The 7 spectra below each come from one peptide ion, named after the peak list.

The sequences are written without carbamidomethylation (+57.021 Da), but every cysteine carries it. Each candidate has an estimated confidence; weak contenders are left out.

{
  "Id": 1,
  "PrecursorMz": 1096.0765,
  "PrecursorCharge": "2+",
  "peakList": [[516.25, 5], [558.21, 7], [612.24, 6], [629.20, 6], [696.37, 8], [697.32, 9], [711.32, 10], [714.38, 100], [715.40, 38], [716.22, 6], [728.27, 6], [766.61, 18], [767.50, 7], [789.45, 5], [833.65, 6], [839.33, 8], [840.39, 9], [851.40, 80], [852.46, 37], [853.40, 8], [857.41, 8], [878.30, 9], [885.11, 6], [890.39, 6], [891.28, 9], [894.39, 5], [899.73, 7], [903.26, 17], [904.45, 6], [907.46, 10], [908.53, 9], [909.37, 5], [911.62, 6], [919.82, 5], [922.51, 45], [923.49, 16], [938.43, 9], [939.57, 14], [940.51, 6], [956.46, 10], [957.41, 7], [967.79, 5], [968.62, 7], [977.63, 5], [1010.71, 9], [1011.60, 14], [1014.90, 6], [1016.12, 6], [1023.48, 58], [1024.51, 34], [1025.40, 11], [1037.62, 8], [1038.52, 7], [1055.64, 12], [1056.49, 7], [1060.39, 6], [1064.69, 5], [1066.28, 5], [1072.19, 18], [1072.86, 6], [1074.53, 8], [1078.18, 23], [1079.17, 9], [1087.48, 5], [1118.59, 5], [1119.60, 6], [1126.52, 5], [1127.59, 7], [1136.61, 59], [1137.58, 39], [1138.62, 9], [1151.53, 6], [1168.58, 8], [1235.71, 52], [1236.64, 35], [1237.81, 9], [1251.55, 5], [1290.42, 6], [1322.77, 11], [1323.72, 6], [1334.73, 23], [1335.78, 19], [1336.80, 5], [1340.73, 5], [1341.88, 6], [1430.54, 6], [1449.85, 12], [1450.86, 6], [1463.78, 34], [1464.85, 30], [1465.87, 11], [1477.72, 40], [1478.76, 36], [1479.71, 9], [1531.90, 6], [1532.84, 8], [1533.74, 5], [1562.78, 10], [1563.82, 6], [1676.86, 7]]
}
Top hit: AVSEQNVEVVLTAHPTQVNR
Assignment confidence: 0.99
Share of listed intensity explained: 70%
Residues the ladder does not order: A1-E4, P15-T16, Q17-R20
Labelled peaks: y4 516.25 | b6-NH3 612.24 | b6 629.20 | y6-H2O 696.37 | y6-NH3 697.32 | b7-NH3 711.32 | y6 714.38 | y6 iso1 715.40 | b7 728.27 | b8-H2O 839.33 | b8-NH3 840.39 | y7 851.40 | y7 iso1 852.46 | b8 857.41 | y16²⁺ 903.26 | y8 922.51 | y8 iso1 923.49 | b9-H2O 938.43 | b9-NH3 939.57 | b9-NH3 iso1 940.51 | b9 956.46 | b9 iso1 957.41 | y9 1023.48 | y9 iso1 1024.51 | b10 1055.64 | b10 iso1 1056.49 | y10-H2O 1118.59 | y10-NH3 1119.60 | y10 1136.61 | y10 iso1 1137.58 | b11-NH3 1151.53 | b11 1168.58 | y11 1235.71 | y11 iso1 1236.64 | b12-H2O 1251.55 | b13-H2O 1322.77 | y12 1334.73 | y12 iso1 1335.78 | b13 1340.73 | y13 1463.78 | y13 iso1 1464.85 | b14 1477.72 | b14 iso1 1478.76 | y14 1562.78 | y14 iso1 1563.82 | y15 1676.86

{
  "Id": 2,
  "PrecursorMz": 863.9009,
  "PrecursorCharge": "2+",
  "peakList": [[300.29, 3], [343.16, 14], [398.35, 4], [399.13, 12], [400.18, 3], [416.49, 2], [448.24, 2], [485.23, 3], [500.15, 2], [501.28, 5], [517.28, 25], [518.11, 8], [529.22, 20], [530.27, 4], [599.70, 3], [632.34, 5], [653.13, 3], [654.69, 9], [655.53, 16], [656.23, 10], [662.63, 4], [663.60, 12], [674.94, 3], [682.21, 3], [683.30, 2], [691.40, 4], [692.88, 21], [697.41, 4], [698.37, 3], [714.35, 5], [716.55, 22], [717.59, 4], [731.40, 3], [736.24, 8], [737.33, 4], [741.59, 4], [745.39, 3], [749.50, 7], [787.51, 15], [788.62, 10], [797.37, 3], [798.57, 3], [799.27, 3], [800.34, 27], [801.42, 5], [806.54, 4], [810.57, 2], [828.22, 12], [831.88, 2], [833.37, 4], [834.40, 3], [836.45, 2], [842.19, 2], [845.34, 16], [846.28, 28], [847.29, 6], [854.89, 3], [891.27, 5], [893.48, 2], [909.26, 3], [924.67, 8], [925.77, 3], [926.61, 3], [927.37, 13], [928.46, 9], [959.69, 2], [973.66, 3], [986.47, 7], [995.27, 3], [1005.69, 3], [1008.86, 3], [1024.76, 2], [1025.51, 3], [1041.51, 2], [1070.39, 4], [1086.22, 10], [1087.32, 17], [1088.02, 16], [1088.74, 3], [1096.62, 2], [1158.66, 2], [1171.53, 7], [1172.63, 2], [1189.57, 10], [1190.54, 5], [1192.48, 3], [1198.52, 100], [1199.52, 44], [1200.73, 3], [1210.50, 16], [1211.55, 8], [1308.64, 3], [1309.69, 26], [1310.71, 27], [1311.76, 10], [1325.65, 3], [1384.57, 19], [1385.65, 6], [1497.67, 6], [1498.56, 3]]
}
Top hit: TQIWPDGEPADPGSEK
Assignment confidence: 0.99
Share of listed intensity explained: 44%
Residues the ladder does not order: T1-Q2, P5-D6, G7-E8, P9-A10, P12-K16
Labelled peaks: b3 343.16 | a4 501.28 | y5 517.28 | y5 iso1 518.11 | b4 529.22 | b4 iso1 530.27 | y12²⁺ 599.70 | y6 632.34 | y13²⁺ 692.88 | y8 800.34 | y8 iso1 801.42 | precursor-H2O²⁺ 854.89 | b8 927.37 | b8 iso1 928.46 | y10 986.47 | b11-H2O 1192.48 | y12 1198.52 | y12 iso1 1199.52 | b11 1210.50 | b11 iso1 1211.55 | y13 1384.57 | y13 iso1 1385.65 | y14 1497.67 | y14 iso1 1498.56

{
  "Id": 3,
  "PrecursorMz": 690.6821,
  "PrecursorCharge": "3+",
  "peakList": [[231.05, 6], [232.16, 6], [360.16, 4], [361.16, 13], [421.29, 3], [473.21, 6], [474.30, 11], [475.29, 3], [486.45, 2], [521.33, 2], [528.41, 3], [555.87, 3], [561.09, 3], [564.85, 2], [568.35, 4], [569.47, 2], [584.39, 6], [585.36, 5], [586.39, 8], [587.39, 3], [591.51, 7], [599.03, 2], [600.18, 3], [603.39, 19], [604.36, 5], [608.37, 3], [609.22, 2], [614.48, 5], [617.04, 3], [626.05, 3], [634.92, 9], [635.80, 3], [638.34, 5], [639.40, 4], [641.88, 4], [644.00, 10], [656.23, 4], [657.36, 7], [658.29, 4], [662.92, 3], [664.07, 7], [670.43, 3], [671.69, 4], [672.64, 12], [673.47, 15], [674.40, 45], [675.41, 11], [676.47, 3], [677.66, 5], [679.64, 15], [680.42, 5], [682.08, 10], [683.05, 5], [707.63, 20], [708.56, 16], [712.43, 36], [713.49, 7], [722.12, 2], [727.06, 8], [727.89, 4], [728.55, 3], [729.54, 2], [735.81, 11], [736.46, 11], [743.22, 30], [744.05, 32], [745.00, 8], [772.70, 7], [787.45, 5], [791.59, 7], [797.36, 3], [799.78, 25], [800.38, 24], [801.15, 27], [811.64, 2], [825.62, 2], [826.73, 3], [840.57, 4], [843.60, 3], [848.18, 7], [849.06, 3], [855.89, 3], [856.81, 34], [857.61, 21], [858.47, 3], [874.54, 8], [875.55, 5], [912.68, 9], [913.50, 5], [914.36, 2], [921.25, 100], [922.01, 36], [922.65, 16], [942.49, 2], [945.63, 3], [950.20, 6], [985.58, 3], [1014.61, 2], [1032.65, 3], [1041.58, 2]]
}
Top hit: TEELLAAQQDKMQYVFR
Assignment confidence: 0.99
Share of listed intensity explained: 23%
Residues the ladder does not order: T1-E2, A7-M12, V15-R17
Labelled peaks: b2 231.05 | b3 360.16 | y3 421.29 | b4 473.21 | y4 584.39 | b5 586.39 | b5 iso1 587.39 | b6 657.36 | b12²⁺ 679.64 | y11²⁺ 707.63 | y5 712.43 | y5 iso1 713.49 | y12²⁺ 743.22 | b13²⁺ 744.05 | y13²⁺ 799.78

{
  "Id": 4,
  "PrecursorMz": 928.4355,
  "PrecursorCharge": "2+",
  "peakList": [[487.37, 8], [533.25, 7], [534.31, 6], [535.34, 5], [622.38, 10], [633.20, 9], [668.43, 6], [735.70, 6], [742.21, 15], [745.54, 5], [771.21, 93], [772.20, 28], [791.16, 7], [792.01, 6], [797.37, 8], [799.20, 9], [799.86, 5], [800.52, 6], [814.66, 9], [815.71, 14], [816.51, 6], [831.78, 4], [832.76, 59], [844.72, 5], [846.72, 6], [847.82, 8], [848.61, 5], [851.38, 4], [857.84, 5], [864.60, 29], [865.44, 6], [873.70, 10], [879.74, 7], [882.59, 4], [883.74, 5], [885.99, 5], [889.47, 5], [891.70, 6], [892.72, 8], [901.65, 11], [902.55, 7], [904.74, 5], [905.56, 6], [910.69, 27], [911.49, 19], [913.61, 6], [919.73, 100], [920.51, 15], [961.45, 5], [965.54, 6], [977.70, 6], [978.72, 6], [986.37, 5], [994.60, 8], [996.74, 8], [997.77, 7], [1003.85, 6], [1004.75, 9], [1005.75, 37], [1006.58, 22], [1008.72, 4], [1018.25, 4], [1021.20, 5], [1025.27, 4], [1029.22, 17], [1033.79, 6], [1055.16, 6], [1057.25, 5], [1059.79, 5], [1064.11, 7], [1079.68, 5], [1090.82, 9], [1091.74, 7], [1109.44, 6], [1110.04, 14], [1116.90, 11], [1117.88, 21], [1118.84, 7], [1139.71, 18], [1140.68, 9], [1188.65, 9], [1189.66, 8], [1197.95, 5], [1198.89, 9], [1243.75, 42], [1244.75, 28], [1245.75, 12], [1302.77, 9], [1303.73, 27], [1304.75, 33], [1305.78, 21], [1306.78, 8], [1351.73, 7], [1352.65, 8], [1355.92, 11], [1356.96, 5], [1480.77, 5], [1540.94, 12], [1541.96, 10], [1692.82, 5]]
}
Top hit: EPFFFGHDNYDQLVK
Assignment confidence: 0.90
Share of listed intensity explained: 14%
Residues the ladder does not order: E1-P2, G6-H7, D8-D11, Q12-K15
Labelled peaks: y4 487.37 | y12²⁺ 742.21 | y13²⁺ 815.71 | precursor-H2O²⁺ 919.73 | y8 994.60 | y10 1188.65 | y10 iso1 1189.66 | b11-NH3 1352.65 | b14-NH3 1692.82

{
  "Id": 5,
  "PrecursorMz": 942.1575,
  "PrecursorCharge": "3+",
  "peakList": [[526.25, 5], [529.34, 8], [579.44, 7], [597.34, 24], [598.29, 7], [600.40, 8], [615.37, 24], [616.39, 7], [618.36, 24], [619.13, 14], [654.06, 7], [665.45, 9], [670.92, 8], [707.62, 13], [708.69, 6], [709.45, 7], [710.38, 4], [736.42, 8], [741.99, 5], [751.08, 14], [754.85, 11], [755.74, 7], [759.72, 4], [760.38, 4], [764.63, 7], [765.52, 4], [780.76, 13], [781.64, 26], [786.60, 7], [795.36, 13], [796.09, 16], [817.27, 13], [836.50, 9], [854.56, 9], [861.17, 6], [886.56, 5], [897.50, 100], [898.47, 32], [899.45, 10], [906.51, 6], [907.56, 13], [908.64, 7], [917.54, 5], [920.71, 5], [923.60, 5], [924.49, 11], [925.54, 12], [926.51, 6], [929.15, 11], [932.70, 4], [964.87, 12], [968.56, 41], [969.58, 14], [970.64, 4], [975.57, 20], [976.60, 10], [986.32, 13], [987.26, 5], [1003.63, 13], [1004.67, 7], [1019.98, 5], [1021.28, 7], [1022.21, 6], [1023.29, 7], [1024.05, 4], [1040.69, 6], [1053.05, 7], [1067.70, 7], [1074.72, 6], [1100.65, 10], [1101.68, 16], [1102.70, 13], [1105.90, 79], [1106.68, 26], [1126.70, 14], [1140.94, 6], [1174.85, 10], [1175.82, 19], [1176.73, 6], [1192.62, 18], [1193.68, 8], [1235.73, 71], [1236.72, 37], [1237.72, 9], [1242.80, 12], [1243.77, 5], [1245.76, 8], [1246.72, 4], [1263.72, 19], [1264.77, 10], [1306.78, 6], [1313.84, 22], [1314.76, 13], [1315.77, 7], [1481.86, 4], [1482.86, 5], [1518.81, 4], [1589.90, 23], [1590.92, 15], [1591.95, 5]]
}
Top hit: SAAAAATAPAAAPAVAPSAAPAVAPAEAPADAR
Assignment confidence: 0.90
Share of listed intensity explained: 59%
Residues the ladder does not order: S1-A8, P9-A11, P13-V15, P17-A19, P21-A22, P25-E27, P29-R33
Labelled peaks: y5 529.34 | b8-H2O 597.34 | b8-H2O iso1 598.29 | y6 600.40 | b8 615.37 | b8 iso1 616.39 | y13²⁺ 618.36 | b19-H2O²⁺ 751.08 | y17²⁺ 781.64 | b20²⁺ 795.36 | y18²⁺ 817.27 | b11-H2O 836.50 | b11 854.56 | y9 897.50 | y9 iso1 898.47 | b12-H2O 907.56 | b12-H2O iso1 908.64 | b12 925.54 | b12 iso1 926.51 | b23²⁺ 929.15 | b24²⁺ 964.87 | y10 968.56 | y10 iso1 969.58 | y22²⁺ 986.32 | y11 1067.70 | y25²⁺ 1105.90 | b15 1192.62 | b15 iso1 1193.68 | y13 1235.73 | y13 iso1 1236.72 | b16-H2O 1245.76 | b16-H2O iso1 1246.72 | b16 1263.72 | b16 iso1 1264.77 | y14 1306.78 | b19 1518.81 | b20 1589.90 | b20 iso1 1590.92

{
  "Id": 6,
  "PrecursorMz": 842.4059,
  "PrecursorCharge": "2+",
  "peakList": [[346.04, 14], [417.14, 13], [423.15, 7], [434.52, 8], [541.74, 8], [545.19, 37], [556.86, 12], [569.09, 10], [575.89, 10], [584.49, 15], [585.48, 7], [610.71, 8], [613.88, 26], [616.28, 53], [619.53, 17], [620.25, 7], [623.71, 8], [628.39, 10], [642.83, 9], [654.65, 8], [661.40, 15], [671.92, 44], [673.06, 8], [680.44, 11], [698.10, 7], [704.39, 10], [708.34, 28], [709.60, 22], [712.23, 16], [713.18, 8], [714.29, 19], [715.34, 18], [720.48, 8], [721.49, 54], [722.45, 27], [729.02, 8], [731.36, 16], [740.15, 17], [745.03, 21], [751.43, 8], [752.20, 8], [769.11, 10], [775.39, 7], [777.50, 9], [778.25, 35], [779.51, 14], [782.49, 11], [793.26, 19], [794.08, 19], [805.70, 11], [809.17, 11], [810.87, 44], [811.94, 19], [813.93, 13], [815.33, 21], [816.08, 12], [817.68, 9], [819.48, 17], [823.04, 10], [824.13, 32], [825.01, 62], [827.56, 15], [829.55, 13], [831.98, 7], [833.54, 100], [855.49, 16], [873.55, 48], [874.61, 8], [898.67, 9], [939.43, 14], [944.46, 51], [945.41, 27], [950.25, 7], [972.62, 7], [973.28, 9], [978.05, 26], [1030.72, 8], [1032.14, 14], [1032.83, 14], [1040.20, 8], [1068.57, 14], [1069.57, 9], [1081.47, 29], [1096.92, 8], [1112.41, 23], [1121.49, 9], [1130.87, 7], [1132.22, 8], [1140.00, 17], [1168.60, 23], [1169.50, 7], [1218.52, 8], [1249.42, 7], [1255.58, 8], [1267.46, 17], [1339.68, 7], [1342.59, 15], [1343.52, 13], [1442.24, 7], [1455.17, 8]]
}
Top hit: EIVSSSHAQEAGAAGGGR
Assignment confidence: 0.99
Share of listed intensity explained: 41%
Residues the ladder does not order: G12-A13, G15-R18
Labelled peaks: y4 346.04 | y5 417.14 | y7 545.19 | y8 616.28 | y14²⁺ 628.39 | y15²⁺ 671.92 | y16²⁺ 721.49 | b7 740.15 | y17²⁺ 778.25 | b8-H2O 793.26 | precursor-H2O²⁺ 833.54 | y10 873.55 | y10 iso1 874.61 | b9 939.43 | y11 944.46 | y11 iso1 945.41 | b10 1068.57 | b10 iso1 1069.57 | y12 1081.47 | b11-H2O 1121.49 | y13 1168.60 | y13 iso1 1169.50 | b13-H2O 1249.42 | y14 1255.58 | b13 1267.46 | y15 1342.59 | y15 iso1 1343.52

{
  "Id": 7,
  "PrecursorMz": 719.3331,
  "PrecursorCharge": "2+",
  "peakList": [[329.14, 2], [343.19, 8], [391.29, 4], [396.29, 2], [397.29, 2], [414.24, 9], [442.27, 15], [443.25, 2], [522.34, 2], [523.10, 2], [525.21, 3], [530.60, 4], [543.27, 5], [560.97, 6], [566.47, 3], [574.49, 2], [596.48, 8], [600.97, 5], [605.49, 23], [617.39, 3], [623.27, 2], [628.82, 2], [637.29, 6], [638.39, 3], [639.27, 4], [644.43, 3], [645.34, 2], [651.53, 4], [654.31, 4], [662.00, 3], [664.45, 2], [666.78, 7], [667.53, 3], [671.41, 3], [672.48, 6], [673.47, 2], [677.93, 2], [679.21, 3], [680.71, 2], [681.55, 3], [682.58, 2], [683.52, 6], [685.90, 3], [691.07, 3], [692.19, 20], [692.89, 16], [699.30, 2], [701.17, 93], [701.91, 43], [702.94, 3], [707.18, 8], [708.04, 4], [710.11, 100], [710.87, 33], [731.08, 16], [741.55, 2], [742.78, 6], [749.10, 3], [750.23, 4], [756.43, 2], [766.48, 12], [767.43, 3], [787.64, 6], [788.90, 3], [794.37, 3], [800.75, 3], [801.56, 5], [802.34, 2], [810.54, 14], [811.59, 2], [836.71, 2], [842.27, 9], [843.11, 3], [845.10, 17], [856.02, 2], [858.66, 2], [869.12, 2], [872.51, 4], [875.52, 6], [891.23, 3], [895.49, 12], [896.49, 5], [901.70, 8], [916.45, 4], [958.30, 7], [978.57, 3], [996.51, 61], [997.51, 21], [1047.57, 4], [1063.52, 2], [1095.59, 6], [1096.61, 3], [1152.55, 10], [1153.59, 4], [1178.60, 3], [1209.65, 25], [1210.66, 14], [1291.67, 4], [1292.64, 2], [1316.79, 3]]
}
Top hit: DIGGVTEEDMMLK
Assignment confidence: 0.99
Share of listed intensity explained: 46%
Residues the ladder does not order: D1-I2
Labelled peaks: b4 343.19 | y3 391.29 | a5 414.24 | b5 442.27 | b5 iso1 443.25 | y4 522.34 | b6 543.27 | y11²⁺ 605.49 | y5 637.29 | y5 iso1 638.39 | a7 644.43 | b7-H2O 654.31 | b7 672.48 | b7 iso1 673.47 | precursor-H2O²⁺ 710.11 | y6 766.48 | y6 iso1 767.43 | b8 801.56 | y7 895.49 | y7 iso1 896.49 | b9 916.45 | y8-H2O 978.57 | y8 996.51 | y8 iso1 997.51 | b10 1047.57 | y9 1095.59 | y9 iso1 1096.61 | y10 1152.55 | y10 iso1 1153.59 | b11 1178.60 | y11 1209.65 | y11 iso1 1210.66 | b12 1291.67 | b12 iso1 1292.64

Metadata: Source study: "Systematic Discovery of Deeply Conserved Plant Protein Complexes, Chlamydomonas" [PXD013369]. Taxon: Chlamydomonas reinhardtii. Protein cleavage by trypsin. Low-resolution MS/MS; allow 0.5 m/z on fragment masses.